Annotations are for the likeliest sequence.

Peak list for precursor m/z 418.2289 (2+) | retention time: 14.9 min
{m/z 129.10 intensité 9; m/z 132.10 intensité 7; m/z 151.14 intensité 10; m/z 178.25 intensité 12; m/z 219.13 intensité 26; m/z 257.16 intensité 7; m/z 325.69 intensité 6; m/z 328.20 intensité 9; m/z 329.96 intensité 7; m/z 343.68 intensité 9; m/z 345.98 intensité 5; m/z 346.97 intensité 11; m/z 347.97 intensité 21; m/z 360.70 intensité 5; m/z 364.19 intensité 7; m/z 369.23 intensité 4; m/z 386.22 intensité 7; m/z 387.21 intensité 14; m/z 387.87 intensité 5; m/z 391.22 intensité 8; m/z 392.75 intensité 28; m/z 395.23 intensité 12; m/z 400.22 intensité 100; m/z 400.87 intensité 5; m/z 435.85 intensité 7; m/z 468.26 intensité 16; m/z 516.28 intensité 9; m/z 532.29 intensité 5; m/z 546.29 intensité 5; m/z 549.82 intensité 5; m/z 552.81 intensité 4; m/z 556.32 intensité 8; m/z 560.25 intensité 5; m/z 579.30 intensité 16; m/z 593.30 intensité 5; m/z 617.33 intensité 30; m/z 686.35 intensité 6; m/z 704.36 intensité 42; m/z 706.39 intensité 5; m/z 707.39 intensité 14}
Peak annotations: 132.10 [y1] | 219.13 [y2] | 579.30 [y6] | 707.39 [y7] | 257.16 [b3] | 328.20 [b4] | 516.28 [b6] | 617.33 [b7] | 704.36 [b8] | 686.35 [b8-H2O] | 343.68 [b8-H2O++]
Interpretation: GAKASTTSL (99%)
PTMs: none
Mass error: -1.7 ppm
Backbone bonds with an ion: 6 of 8
From protein: Cap-specific mRNA (nucleoside-2'-O-)-methyltransferase 1 (CMTR1, Q8N1G2)
Neutral mass: 834.443 Da

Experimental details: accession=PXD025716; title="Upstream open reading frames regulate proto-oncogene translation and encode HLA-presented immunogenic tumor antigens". Sampled organism(s): Homo sapiens. The sample: material: CD34-enriched hematopoietic progenitor cells from mobilized blood; clinical group: benign (no hematological malignancy); extract: HLA class I peptides (W6/32 immunoaffinity); method: nano-LC-MS/MS, Orbitrap Fusion Lumos, CID, positive. Enzyme field: none; sample not digested. Precursors were fragmented using CID.